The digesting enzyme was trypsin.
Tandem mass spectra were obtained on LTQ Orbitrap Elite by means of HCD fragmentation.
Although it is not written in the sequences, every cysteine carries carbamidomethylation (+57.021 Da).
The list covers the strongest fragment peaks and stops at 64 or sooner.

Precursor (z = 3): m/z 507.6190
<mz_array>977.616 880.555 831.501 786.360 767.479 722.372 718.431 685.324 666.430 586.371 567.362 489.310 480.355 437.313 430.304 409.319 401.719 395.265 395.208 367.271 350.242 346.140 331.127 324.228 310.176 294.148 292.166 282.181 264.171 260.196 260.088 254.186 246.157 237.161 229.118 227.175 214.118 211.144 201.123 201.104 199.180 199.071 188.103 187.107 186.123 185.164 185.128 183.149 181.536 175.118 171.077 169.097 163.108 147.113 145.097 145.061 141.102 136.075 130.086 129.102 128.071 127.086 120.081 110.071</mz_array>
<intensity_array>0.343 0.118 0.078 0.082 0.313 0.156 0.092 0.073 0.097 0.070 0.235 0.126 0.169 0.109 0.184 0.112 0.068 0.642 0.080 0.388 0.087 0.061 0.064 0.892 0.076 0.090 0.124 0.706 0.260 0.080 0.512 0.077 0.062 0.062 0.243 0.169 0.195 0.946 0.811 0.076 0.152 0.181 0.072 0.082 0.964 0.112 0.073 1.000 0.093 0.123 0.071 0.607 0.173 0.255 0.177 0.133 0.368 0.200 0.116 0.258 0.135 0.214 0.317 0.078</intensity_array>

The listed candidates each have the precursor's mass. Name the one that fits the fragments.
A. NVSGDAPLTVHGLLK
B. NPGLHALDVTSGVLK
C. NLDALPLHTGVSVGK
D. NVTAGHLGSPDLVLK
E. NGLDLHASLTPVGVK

A.

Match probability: 99%
Labelled peaks:
110.071	imm H
129.102	y1-H2O
130.086	y1-NH3
147.113	y1
186.123	a2
214.118	b2
260.088	SGD internal
260.196	y2
282.181	APL internal
331.127	SGDA internal
430.304	y4
489.310	y9^2
567.362	y5
666.430	y6
767.479	y7
880.555	y8
977.616	y9